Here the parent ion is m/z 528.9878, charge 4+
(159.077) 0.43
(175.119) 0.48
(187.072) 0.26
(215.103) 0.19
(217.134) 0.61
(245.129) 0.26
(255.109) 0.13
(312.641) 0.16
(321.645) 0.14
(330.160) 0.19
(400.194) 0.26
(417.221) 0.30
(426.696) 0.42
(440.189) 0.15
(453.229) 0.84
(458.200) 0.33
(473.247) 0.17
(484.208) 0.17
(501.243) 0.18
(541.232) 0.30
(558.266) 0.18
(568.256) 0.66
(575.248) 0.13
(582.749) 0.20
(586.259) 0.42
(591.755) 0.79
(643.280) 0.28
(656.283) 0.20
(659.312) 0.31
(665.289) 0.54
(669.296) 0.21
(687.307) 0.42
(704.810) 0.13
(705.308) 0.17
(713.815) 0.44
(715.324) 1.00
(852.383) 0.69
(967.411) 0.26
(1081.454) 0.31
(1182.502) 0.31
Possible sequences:
- GEDRQTPFTNDHFDFMR - 99%
Mods: none
Formula: C91H129N27O30S
Theoretical neutral mass: 2111.9119 Da
Precursor mass error: +4.8 ppm
Backbone bonds with an ion: 13 of 16
Protein's organism: Candidatus Nitrospira
Explained peaks: {"y5": 715.32, "y3": 453.23, "y9(2+)": 591.76, "y6": 852.38, "y4": 568.26, "int(PF-CO)": 217.13, "y10(2+)": 665.29, "y1": 175.12, "y11(2+)": 713.82, "a2": 159.08, "b6": 687.31, "y6(2+)": 426.70, "b5": 586.26, "b4": 458.20, "y9": 1182.50, "a6": 659.31, "y8": 1081.45, "y8(2+)": 541.23, "int(PF)": 245.13, "int(DRQ)": 400.19, "b2": 187.07, "y7": 967.41, "b6-H2O": 669.30, "y9-H2O(2+)": 582.75, "y10-H2O(2+)": 656.28, "a5": 558.27, "int(DRQT)": 501.24, "y11-NH3(2+)": 705.31, "y7(2+)": 484.21, "b4-H2O": 440.19, "int(PFTND)": 575.25, "y11-H2O(2+)": 704.81}

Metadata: Source species: Candidatus Nitrospira inopinata. Protease for the digest: trypsin. Acquired on Q Exactive HF with HCD.